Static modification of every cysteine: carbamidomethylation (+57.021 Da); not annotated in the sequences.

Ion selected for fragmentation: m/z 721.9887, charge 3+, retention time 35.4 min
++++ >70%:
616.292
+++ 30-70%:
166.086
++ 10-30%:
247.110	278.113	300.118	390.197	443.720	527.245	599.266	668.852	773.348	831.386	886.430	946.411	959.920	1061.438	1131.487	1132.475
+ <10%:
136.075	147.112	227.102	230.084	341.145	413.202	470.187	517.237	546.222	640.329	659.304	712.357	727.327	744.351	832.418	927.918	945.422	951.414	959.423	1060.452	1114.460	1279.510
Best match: VM(ox)PSDLNLM(ox)ADNSQPENEK (prob. 99%)
Modifications: oxidation on M2 and oxidation on M9
Formula: C87H142N24O36S2
Share of listed intensity explained: 62%
Source protein: Forkhead box protein K2 (FOXK2, Q01167)
Position in protein: 227-245
Taxon: Homo sapiens
Observed mass: 2162.944 Da
Order not shown by the fragments: V1-M2, P3-D5, P15-E16, N17-E18
Peak assignments: 147.112 [y1]; 390.197 [y3]; 616.292 [y5]; 744.351 [y6]; 831.386 [y7]; 945.422 [y8]; 1060.452 [y9]; 1131.487 [y10]; 959.423 [y17 2+]; 247.110 [b2]; 546.222 [b5]; 659.304 [b6]; 773.348 [b7]; 886.430 [b8]; 599.266 [y5-NH3]; 727.327 [y6-NH3]; 1114.460 [y10-NH3]; 227.102 [int(PE)]; 300.118 [int(PSD)]; 341.145 [int(PEN)]; 413.202 [int(PSDL)]; 470.187 [int(PENE)]; 527.245 [int(PSDLN)]; 640.329 [int(PSDLNL)]; 959.920 [y17 2+ 13C]

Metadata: Taxon: Homo sapiens. Recorded for this sample: material: immunoprecipitated FOXK2 protein; extract: FOXK2 immunoprecipitation, S-Trap digest. Protease for the digest: trypsin. Instrument = Orbitrap Fusion Lumos; fragmentation = HCD.